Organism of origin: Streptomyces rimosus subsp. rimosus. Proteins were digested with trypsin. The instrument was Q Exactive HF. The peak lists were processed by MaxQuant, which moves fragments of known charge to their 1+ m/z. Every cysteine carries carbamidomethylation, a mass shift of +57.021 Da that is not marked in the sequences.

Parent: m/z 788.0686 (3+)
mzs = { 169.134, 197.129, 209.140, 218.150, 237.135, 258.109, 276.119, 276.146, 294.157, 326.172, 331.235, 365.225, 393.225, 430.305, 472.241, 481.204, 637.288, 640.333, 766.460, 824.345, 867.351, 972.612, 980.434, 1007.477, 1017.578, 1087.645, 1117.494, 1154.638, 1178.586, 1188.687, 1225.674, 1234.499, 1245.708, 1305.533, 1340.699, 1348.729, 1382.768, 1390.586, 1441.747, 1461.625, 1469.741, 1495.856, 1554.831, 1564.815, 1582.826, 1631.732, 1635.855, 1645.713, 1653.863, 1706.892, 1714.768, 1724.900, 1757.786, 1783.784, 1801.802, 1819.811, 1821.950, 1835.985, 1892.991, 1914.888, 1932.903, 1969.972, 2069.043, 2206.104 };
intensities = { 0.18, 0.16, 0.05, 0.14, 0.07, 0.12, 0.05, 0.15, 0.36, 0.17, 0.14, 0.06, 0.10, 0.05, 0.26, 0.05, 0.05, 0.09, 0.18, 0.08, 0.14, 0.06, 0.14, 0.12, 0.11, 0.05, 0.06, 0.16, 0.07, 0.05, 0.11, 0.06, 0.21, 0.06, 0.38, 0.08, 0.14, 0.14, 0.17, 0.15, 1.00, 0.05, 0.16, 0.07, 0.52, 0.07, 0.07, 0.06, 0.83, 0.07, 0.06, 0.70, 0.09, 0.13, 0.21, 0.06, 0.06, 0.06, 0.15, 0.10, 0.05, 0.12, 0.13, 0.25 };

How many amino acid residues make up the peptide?
Residue count: 23.

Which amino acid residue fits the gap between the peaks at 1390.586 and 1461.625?
The observed gap, 71.039, agrees with the residue mass of alanine (A), 71.037.

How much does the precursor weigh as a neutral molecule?
(m/z − 1.00728) × 3 = 2361.184 Da.

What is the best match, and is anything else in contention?
GVHVEDDDLHGTDALGTSLVLAK
Confidence: secure

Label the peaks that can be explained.
m/z 294.157: b3
m/z 2206.104: y21
m/z 1801.802: b18-H2O
m/z 1245.708: y13
m/z 276.146: b3-H2O
m/z 1461.625: b14
m/z 331.235: y3
m/z 867.351: b8
m/z 1390.586: b13
m/z 1382.768: y14
m/z 218.150: y2
m/z 980.434: b9
m/z 2069.043: y20
m/z 1007.477: b20-H2O++
m/z 1969.972: y19
m/z 1914.888: b19-H2O
m/z 393.225: b4
m/z 1631.732: b16
m/z 1117.494: b10
m/z 1714.768: b17-H2O
m/z 1819.811: b18
m/z 972.612: y10
m/z 1495.856: y15
m/z 1188.687: y12
m/z 1932.903: b19
m/z 1087.645: y11
m/z 430.305: y4
m/z 481.204: internal HVED